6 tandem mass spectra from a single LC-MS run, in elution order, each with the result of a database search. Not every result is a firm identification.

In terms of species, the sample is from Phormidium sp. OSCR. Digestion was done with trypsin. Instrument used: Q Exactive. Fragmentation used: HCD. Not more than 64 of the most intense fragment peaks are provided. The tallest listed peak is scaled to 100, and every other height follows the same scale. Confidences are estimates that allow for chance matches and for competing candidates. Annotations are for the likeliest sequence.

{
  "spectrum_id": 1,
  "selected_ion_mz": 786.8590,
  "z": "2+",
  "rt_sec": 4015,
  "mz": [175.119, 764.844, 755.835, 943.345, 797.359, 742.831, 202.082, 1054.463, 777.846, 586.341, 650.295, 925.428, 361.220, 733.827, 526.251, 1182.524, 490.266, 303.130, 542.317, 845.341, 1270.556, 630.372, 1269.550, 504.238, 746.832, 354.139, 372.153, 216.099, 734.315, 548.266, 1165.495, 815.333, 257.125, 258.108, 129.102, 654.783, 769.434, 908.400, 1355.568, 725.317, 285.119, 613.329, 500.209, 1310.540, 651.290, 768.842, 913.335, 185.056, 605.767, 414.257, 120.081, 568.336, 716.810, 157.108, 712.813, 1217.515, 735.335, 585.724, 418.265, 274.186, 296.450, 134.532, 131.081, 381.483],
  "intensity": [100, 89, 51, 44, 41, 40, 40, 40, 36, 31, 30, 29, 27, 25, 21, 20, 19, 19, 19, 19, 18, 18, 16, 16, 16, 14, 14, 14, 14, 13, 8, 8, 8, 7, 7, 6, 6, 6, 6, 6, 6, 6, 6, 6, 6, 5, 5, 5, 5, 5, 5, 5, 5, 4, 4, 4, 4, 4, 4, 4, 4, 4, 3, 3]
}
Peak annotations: 175.119 y1 | 274.186 y2 | 361.220 y3 | 490.266 y4 | 650.295 y5 | 797.359 y6 | 925.428 y7 | 1054.463 y8 | 202.082 b2 | 303.130 b3 | 157.108 y1-H2O | 908.400 y7-NH3 | 185.056 b2-NH3 | 285.119 b3-H2O | 120.081 Imm-F
Best match: SNTGREQFC(+57.02)ESVR isolated at M+3
Match confidence: 0.99
Not ruled out: none found
Mods: carbamidomethylation on C9
Elemental formula: C62H100N22O24S
Calculated mass: 1568.7002 Da
Share of listed intensity explained: 35%
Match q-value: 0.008

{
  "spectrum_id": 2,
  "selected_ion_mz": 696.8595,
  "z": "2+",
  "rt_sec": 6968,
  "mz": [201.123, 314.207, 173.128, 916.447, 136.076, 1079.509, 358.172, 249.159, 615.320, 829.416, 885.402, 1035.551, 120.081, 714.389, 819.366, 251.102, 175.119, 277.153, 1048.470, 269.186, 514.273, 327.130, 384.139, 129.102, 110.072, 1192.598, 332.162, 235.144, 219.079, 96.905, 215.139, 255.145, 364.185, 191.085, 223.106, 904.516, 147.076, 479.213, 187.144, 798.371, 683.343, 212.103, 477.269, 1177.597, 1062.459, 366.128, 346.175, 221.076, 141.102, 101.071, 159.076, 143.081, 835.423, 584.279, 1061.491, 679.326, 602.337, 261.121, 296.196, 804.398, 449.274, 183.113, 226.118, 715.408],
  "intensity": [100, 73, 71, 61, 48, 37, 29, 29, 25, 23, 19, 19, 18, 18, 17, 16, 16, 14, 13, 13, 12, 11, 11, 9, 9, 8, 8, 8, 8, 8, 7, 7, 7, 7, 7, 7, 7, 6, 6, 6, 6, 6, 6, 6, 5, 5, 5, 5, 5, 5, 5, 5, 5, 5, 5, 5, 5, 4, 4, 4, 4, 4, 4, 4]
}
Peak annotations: 714.389 y7 | 829.416 y8 | 916.447 y9 | 1079.509 y10 | 1192.598 y11 | 201.123 b2 | 314.207 b3 | 477.269 b4 | 679.326 b6 | 327.130 y4-NH3 | 584.279 y6-NH3 | 1061.491 y10-H2O | 183.113 b2-H2O | 296.196 b3-H2O | 173.128 a2 | 449.274 a4 | 187.144 IT-CO internal | 212.103 PGG internal | 215.139 IT internal | 223.106 YS-CO internal | 249.159 LY-CO internal | 251.102 YS internal | 277.153 LY internal | 346.175 LYS-H2O internal | 364.185 LYS internal | 366.128 YSD internal | 479.213 LYSD internal | 136.076 Imm-Y
Best match: SLLYSDITRPGGN
Match confidence: 0.90
Not ruled out: none found
Mods: none
Elemental formula: C60H97N17O21
Calculated mass: 1391.7045 Da
Share of listed intensity explained: 63%
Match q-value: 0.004

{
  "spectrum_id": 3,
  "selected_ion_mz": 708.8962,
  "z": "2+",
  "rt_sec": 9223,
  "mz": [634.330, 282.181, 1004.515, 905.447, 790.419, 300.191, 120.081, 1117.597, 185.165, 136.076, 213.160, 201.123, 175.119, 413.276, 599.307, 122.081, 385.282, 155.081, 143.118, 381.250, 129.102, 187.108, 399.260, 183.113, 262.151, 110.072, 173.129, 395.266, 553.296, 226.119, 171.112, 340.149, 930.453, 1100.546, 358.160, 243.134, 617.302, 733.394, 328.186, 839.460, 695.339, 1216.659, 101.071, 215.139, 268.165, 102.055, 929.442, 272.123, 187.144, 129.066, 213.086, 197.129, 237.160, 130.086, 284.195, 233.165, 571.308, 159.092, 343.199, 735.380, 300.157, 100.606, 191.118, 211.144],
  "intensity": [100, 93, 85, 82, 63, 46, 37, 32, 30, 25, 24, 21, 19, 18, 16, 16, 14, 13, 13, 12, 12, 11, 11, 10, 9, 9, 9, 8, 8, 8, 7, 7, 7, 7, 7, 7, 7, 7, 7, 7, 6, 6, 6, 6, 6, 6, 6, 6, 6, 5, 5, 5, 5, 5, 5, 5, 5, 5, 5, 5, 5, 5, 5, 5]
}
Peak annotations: 175.119 y1 | 262.151 y2 | 634.330 y5 | 733.394 y6 | 790.419 y7 | 905.447 y8 | 1004.515 y9 | 1117.597 y10 | 1216.659 y11 | 201.123 b2 | 300.191 b3 | 413.276 b4 | 617.302 y5-NH3 | 183.113 b2-H2O | 282.181 b3-H2O | 395.266 b4-H2O | 173.129 a2 | 385.282 a4 | 185.165 VI-CO internal | 187.108 SV internal | 197.129 VP internal | 213.160 VI internal | 226.119 PQ internal | 272.123 VDG internal | 328.186 IVD internal | 399.260 SVIV internal | 101.071 Imm-Q | 120.081 Imm-F
Best match: ISVIVDGVPQFSR
Match confidence: 0.99
Not ruled out: none found
Mods: none
Elemental formula: C64H105N17O19
Calculated mass: 1415.7773 Da
Share of listed intensity explained: 73%
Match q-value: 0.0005

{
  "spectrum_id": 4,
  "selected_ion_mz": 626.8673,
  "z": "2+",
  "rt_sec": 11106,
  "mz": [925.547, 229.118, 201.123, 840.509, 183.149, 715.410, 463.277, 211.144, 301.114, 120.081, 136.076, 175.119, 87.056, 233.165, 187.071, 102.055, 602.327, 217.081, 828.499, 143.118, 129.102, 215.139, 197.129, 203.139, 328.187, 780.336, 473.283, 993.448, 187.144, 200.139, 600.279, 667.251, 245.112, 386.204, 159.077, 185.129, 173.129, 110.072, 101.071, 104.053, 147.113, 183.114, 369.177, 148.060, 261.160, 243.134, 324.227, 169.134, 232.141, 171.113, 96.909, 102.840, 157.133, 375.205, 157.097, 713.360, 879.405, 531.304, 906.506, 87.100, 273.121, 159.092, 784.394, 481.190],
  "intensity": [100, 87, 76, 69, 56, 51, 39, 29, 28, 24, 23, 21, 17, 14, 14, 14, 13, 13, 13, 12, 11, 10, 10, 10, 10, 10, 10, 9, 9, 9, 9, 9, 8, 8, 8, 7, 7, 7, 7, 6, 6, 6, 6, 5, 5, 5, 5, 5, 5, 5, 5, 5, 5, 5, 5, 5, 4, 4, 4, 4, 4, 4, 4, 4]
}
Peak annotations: 175.119 y1 | 473.283 y4 | 602.327 y5 | 715.410 y6 | 828.499 y7 | 925.547 y8 | 463.277 y8++ | 229.118 b2 | 328.187 b3 | 201.123 a2 | 143.118 VA-CO internal | 169.134 VP-CO internal | 171.113 VA internal | 183.149 PI-CO internal | 197.129 VP internal | 211.144 PI internal | 215.139 LE-CO internal | 243.134 LE internal | 324.227 PIL internal | 101.071 Imm-Q | 102.055 Imm-E
Best match: DLVPILEQVAR
Match confidence: 0.99
Not ruled out: none found
Mods: none
Elemental formula: C56H97N15O17
Calculated mass: 1251.7187 Da
Share of listed intensity explained: 58%
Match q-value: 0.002

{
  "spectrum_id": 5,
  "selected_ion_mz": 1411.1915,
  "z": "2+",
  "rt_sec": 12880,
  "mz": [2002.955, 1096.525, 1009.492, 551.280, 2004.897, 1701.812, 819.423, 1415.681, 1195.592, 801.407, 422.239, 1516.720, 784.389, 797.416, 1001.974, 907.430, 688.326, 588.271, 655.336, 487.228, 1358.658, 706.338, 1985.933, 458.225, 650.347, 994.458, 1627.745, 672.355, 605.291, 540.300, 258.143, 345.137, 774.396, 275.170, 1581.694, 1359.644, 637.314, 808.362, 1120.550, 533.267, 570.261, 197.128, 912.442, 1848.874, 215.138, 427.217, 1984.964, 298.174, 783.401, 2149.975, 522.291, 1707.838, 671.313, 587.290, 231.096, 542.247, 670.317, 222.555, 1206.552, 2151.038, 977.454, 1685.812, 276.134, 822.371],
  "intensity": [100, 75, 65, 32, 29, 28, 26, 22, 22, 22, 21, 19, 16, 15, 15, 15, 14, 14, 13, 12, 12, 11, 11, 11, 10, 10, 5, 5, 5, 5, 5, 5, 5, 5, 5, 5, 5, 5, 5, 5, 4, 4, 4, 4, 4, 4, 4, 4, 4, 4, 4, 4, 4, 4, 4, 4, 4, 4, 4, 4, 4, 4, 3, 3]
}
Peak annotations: none made
Best match: unknown

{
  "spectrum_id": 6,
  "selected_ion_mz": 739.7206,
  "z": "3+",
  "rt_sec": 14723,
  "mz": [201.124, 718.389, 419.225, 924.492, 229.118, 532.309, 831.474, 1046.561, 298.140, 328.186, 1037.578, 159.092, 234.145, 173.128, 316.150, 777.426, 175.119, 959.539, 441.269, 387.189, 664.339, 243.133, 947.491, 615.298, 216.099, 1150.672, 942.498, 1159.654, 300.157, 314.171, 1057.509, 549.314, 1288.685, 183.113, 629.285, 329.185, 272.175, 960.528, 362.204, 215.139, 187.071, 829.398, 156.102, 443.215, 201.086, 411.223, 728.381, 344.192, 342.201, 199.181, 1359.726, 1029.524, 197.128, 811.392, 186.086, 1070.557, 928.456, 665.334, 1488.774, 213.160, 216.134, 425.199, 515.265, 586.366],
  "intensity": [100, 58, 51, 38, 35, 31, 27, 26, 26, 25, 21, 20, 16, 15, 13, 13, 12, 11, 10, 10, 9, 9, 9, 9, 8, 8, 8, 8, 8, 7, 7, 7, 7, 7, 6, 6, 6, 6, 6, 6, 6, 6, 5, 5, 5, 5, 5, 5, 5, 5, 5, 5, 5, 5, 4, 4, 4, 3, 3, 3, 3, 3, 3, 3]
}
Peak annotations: 234.145 y2 | 362.204 y3 | 419.225 y4 | 532.309 y5 | 718.389 y6 | 831.474 y7 | 959.539 y8 | 1046.561 y9 | 1159.654 y10 | 1288.685 y11 | 1359.726 y12 | 1488.774 y13 | 229.118 b2 | 316.150 b3 | 615.298 b6 | 728.381 b7 | 928.456 b9 | 1057.509 b10 | 216.134 y2-H2O | 344.192 y3-H2O | 942.498 y8-NH3 | 298.140 b3-H2O | 411.223 b4-H2O | 201.124 a2 | 186.086 GQ internal | 187.071 GE internal | 201.086 EA internal | 215.139 EI-CO internal | 216.099 SQ internal | 243.133 EI internal | 300.157 LGE internal | 314.171 IEA internal | 387.189 SLGE internal | 443.215 EIEA internal | 515.265 SQIW internal | 159.092 Imm-W
Best match: DISLGEIEAELSQIWLGQSK isolated at M+1
Match confidence: 0.99
Not ruled out: none found
Mods: none
Elemental formula: C98H158N24O34
Calculated mass: 2215.1372 Da
Share of listed intensity explained: 69%
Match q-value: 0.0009